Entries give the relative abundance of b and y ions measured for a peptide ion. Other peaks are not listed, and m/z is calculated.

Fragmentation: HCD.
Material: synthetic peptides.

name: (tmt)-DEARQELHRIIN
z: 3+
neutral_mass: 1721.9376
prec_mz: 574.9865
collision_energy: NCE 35
peaks:
  - [133.061, 40, "y1"]
  - [246.145, 14, "y2"]
  - [326.698, 5, "y5 2+"]
  - [345.197, 100, "b1"]
  - [351.193, 68, "b4 2+"]
  - [415.222, 10, "b5 2+"]
  - [474.240, 97, "b2"]
  - [479.743, 57, "b6 2+"]
  - [511.791, 6, "y8 2+"]
  - [515.330, 14, "y4"]
  - [536.285, 38, "b7 2+"]
  - [604.815, 67, "b8 2+"]
  - [625.360, 71, "y10 2+"]
  - [652.389, 25, "y5"]
  - [682.865, 5, "b9 2+"]
  - [689.881, 35, "y11 2+"]
  - [701.378, 8, "b4"]
  - [739.407, 11, "b10 2+"]
  - [765.473, 17, "y6"]
  - [894.516, 10, "y7"]
  - [1022.574, 10, "y8"]

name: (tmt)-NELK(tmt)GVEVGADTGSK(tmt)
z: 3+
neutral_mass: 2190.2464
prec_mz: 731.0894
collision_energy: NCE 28
peaks:
  - [550.347, 67, "b6 2+"]
  - [614.869, 100, "b7 2+"]
  - [621.377, 67, "y4"]
  - [664.403, 67, "b8 2+"]
  - [692.914, 33, "b9 2+"]
  - [785.946, 67, "b11 2+"]

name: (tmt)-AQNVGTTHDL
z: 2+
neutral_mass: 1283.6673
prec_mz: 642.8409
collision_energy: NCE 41
peaks:
  - [301.207, 19, "b1"]
  - [384.188, 30, "y3"]
  - [429.266, 30, "b2"]
  - [543.309, 100, "b3"]
  - [642.377, 54, "b4"]
  - [699.399, 56, "b5"]
  - [800.446, 53, "b6"]
  - [901.494, 34, "b7"]

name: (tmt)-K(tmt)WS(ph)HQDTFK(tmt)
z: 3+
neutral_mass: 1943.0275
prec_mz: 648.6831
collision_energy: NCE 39
peaks:
  - [294.218, 22, "b1 2+"]
  - [376.276, 100, "y1"]
  - [387.257, 16, "b2 2+"]
  - [523.344, 30, "y2"]
  - [587.428, 37, "b1"]
  - [624.392, 79, "y3"]
  - [739.419, 45, "y4"]
  - [773.507, 10, "b2"]
  - [867.477, 24, "y5"]
  - [1004.536, 9, "y6"]

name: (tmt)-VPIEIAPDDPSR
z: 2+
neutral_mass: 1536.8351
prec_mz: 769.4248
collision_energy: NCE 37
peaks:
  - [175.119, 11, "y1"]
  - [329.239, 37, "b1"]
  - [359.204, 100, "y3"]
  - [426.291, 2, "b2"]
  - [474.231, 11, "y4"]
  - [539.375, 3, "b3"]
  - [668.418, 13, "b4"]
  - [686.310, 5, "y6"]
  - [757.348, 4, "y7"]
  - [781.502, 7, "b5"]
  - [852.539, 6, "b6"]
  - [870.432, 5, "y8"]
  - [999.474, 4, "y9"]
  - [1064.619, 2, "b8"]
  - [1112.558, 2, "y10"]
  - [1179.646, 6, "b9"]
  - [1209.611, 31, "y11"]